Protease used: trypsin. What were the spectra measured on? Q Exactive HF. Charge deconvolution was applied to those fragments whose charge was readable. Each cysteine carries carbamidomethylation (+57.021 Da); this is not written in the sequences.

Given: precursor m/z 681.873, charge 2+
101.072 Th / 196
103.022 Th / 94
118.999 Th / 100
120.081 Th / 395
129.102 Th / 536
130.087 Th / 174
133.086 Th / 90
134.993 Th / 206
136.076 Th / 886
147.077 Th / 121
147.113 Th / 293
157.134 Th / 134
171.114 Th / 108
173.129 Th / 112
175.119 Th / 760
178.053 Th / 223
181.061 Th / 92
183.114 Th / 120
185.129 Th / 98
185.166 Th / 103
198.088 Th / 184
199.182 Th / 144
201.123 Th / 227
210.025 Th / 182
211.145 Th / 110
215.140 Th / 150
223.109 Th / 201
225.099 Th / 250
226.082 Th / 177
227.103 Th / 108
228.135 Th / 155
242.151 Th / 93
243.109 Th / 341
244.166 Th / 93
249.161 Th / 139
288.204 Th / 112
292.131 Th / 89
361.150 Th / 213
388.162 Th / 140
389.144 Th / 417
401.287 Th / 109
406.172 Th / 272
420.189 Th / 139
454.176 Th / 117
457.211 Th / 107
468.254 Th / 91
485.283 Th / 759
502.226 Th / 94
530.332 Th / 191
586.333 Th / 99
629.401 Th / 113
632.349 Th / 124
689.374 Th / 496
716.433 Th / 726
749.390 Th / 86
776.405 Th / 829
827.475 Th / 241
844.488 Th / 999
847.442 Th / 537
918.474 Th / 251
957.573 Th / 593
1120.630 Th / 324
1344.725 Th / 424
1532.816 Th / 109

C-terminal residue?
Arginine, written R.

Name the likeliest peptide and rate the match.
QNYIQSVELIR
P(correct): 99%

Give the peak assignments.
y1 (175.119), y2 (288.204), y3 (401.287), y4 (530.332), y5 (629.401), y6 (716.433), y7 (844.488), y8 (957.573), y9 (1120.630), b2 (243.109), b3 (406.172), b2-18 (225.099), b2-17 (226.082), b3-18 (388.162), b3-17 (389.144), b4-17 (502.226), a1 (101.072), internal IQ (242.151), Imm-Y (136.076)

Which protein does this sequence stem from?
Exocyst complex component SEC10 (SEC10, Q06245, Saccharomyces cerevisiae), residues 156 to 166.